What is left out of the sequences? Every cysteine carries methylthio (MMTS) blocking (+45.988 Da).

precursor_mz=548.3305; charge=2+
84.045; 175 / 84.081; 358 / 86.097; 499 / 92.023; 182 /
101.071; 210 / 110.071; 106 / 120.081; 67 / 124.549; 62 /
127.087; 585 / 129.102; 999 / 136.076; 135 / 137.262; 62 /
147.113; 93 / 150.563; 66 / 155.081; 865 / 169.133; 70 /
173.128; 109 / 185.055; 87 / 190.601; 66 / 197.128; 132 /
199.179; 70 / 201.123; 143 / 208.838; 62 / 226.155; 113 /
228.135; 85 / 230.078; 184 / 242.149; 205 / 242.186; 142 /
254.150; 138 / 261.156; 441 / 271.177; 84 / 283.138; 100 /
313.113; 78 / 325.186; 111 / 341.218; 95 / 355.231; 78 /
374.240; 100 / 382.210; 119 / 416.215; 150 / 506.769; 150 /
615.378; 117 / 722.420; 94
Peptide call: GPVQVLQIKN
Reliability: high
PTMs: none; Theoretical neutral mass: 1094.6448 Da; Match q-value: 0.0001; Measured neutral mass: 1094.646 Da; Stretches of unproven order: G1-P2, L6-Q7, K9-N10
Fragment annotation:
155.081 b2
127.087 a2
86.097 L/I immonium
261.156 y2
84.081 K-17 immonium
101.071 Q immonium
84.045 Q-17 immonium
254.150 b3
382.210 b4
615.378 y5
226.155 a3
325.186 int(PVQ)
374.240 y3
341.218 int(QVL)
722.420 b7
355.231 int(LQI)

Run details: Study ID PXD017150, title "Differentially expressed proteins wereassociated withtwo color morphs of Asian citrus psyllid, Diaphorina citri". Sample from Diaphorina citri. Enzyme: trypsin. Analysis was carried out on Q Exactive.